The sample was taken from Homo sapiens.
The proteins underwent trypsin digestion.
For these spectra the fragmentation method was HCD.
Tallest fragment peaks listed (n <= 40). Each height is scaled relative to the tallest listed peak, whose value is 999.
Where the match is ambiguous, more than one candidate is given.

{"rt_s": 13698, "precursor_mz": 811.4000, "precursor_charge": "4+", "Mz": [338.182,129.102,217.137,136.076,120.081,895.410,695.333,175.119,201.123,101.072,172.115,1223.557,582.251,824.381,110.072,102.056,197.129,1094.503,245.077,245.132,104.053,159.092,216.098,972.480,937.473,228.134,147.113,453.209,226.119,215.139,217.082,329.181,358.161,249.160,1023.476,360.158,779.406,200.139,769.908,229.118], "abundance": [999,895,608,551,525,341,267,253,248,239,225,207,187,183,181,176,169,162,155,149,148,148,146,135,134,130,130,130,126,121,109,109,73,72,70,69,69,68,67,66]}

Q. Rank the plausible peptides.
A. MIDELNKQVSELSQLYKEAQAELEDYR
Confidence: 0.99
Next best: none close

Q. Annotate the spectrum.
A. {"101.072": "imm(Q)", "102.056": "imm(E)", "104.053": "imm(M)", "136.076": "imm(Y)", "175.119": "y1", "200.139": "int(LN-28)", "201.123": "int(LS)", "216.098": "int(SQ)", "217.082": "int(SE)", "217.137": "a2", "228.134": "int(LN)", "229.118": "int(ID)", "245.077": "int(DE)", "245.132": "b2", "329.181": "int(LSQ)", "338.182": "y2", "358.161": "int(IDE)", "360.158": "b3", "453.209": "y3", "582.251": "y4", "695.333": "y5", "824.381": "y6", "895.410": "y7", "937.473": "b16-18^2", "972.480": "b8", "1023.476": "y8", "1094.503": "y9", "1223.557": "y10"}

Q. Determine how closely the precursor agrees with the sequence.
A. theoretical_mz=811.4026; error=-3.2 ppm.

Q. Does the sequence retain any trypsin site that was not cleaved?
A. Missed sites: 2, after K7 and K17.

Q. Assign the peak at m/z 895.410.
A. Assignment for m/z 895.410: y7, i.e. the last 7 residues (AELEDYR), charge 1+.

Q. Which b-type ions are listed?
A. b2, b3 and b8.